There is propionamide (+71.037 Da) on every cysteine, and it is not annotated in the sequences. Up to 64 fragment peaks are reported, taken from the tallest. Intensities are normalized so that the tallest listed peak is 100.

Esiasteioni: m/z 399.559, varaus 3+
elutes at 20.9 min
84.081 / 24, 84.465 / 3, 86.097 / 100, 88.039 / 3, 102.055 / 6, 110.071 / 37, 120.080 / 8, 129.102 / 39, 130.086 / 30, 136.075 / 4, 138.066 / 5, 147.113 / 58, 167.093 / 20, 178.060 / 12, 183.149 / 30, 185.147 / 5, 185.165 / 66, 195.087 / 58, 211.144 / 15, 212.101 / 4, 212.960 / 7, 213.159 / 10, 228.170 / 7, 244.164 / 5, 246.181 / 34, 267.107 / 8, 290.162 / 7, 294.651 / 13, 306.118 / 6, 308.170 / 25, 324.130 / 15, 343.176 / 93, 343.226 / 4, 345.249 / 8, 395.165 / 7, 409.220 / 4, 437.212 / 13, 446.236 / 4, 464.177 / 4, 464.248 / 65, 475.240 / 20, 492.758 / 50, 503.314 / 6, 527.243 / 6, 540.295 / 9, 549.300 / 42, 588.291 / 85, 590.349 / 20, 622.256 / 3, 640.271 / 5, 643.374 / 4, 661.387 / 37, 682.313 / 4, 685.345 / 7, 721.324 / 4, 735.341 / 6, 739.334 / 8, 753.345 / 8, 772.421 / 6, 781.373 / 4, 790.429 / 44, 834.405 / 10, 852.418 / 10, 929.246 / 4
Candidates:
1. VLGHEASGTVVK, 99%
Modified residues: none; Molecular formula: C52H89N15O17; Theoretical neutral mass: 1195.6561 Da; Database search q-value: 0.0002; Protein match: Sorbitol dehydrogenase (SORD, Q58D31); Residues: 66-77; Protein's organism: Bos taurus; Precursor neutral mass: 1195.655 Da; Cleavage: one end was not made by the enzyme
Annotated peaks: imm. K-17 84.08, imm. L/I 86.10, imm. E 102.06, imm. H 110.07, y1-18 129.10, y1-17 130.09, y1 147.11, GH-28 internal 167.09, a2 185.17, GH internal 195.09, b2 213.16, y2-18 228.17, y2 246.18, HE internal 267.11, GHE-18 internal 306.12, LGH internal 308.17, GHE internal 324.13, y3 345.25, GHEA internal 395.17, LGHE internal 437.21, y9^2+ 464.25, y10^2+ 492.76, y5 503.31, y11-18^2+ 540.30, y11^2+ 549.30, y6 590.35, y7-18 643.37, y7 661.39, y8-18 772.42, y8 790.43, b9-18 834.41, b9 852.42

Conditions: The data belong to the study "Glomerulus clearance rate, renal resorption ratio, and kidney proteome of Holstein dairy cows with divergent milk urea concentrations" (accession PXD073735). Origin (species): Bos taurus. Experimental condition: strain: German Holstein; material: kidney cortex and medulla; medium: total mixed ration, 15% crude protein. Digested with trypsin. Analysis was carried out on Q Exactive HF.